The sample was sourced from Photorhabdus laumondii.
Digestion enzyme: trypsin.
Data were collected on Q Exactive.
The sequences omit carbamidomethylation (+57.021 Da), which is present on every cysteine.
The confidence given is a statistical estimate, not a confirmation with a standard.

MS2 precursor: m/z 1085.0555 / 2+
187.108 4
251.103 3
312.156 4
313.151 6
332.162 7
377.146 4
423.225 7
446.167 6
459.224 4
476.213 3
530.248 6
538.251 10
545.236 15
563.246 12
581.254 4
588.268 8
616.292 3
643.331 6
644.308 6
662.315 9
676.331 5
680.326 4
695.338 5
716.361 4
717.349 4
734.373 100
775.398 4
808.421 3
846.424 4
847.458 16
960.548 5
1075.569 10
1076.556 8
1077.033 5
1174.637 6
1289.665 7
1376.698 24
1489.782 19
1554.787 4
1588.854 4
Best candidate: VSYSGSVISDVDIIPVDFEK
Assignment confidence: almost certain
Competing matches: -
Molecular formula: C98H153N21O34; Monoisotopic mass: 2168.0889 Da; Backbone bonds with an ion: 12 of 19; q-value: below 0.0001; Source protein: DUF945 family protein (GPY51_03915, A0A6L9JGS7); Residues: 147-166; Order taken from the database: V1-S2, Y3-S6, P15-V16, F18-K20
Peaks accounted for:
734.373,y6
1376.698,y12
1489.782,y13
847.458,y7
563.246,b6-H2O
1075.569,y9
538.251,y4
662.315,b7-H2O
1076.556,y9 M+1
588.268,int. PVDFE
332.162,b3-H2O
1289.665,y11
423.225,y3
1174.637,y10
960.548,y8
716.361,y6-H2O
680.326,b7
581.254,b6
312.156,int. PVD
717.349,y6-NH3
1588.854,y14
187.108,b2
775.398,b8-H2O
459.224,int. PVDF
476.213,b5-H2O
251.103,int. SY
Likely also present: MVTFHTNFGDIVINTFADK, charge 2, m/z 1085.54; its peaks: b5 616.292, y6 695.338, y7 808.421, y14 1554.787